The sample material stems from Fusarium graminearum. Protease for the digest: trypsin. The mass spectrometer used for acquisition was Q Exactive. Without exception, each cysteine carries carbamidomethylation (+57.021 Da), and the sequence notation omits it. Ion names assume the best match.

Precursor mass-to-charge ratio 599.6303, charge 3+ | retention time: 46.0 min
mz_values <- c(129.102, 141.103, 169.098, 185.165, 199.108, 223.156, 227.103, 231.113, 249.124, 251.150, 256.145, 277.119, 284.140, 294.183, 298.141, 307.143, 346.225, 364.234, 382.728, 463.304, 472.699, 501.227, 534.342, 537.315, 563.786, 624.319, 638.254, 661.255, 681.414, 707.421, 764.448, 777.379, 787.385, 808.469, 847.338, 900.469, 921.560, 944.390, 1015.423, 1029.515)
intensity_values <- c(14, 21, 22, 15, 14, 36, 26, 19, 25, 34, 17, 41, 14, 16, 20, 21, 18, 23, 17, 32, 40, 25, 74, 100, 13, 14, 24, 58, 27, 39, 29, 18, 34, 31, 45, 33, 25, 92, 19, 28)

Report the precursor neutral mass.
Using (m/z − 1.00728) × 3, the mass is 1795.869 Da.

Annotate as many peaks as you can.
307.143	y2+
501.227	y4+
661.255	y5+
847.338	y6+
944.390	y7+
472.699	y7++
1015.423	y8+
251.150	b2+
364.234	b3+
463.304	b4+
534.342	b5+
681.414	b6+
129.102	y1-H2O+
346.225	b3-H2O+
764.448	b7-H2O+
382.728	b7-H2O++
223.156	a2+
141.103	internal AP-CO
169.098	internal AP
231.113	internal FT-H2O
249.124	internal FT
256.145	internal PW-CO
284.140	internal PW
638.254	internal PWCGH

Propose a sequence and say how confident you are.
  HILVAFTAPWCGHCK (very strong)

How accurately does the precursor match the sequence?
Theoretical m/z = 599.6290, thus error = +2.2 ppm.

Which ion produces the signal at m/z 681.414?
What appears at m/z 681.414 is b6+, namely the first 6 residues (HILVAF), charge 1+.